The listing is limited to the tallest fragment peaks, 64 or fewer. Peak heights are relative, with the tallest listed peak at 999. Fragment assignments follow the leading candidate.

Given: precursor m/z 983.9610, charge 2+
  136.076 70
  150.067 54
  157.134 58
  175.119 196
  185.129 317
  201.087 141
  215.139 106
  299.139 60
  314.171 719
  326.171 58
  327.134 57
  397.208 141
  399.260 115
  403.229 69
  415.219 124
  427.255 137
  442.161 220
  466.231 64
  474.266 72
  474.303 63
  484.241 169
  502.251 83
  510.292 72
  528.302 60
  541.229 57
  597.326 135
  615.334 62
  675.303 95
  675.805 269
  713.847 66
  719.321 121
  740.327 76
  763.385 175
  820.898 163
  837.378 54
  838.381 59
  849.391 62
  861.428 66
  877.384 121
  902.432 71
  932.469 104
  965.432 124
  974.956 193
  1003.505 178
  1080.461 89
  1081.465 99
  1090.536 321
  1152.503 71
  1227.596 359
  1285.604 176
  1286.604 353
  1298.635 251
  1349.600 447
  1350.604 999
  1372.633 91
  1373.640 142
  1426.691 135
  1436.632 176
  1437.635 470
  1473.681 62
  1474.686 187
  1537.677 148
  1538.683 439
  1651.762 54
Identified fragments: 175.119 y1 +R, 474.303 y4 +SVL, 861.428 y7 +EEE, 932.469 y8 +A, 1003.505 y9 +A, 1090.536 y10 +S, 1227.596 y11 +H, 1298.635 y12 +A, 1426.691 y13 +Q, 713.847 y13++, 763.385 y14++ +V, 820.898 y15++ +D, 902.432 y16++ +Y, 327.134 b2 +YY, 442.161 b3 +D, 541.229 b4 +V, 740.327 b6 +QA, 877.384 b7 +H, 299.139 a2, 849.391 a7, 974.956 precursor-H2O++, 136.076 Imm-Y
Possible identities: {"YYDVQAHSAAEEESVLR": "almost certain, 99%"}
PTMs: none
Formula: C85H127N23O31
Mass error: +0.3 ppm
Bonds covered: 12 of 16
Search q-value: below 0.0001
Precursor neutral mass: 1965.907 Da
Order not fixed by the main ion series: S14-L16

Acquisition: The specimen is from Drosophila melanogaster. Recorded for this sample: strain: S2R+; material: cells; genotype: control knockdown (lacZ dsRNA). Enzyme: trypsin. Fragment spectra were generated by HCD and measured on Q Exactive Plus.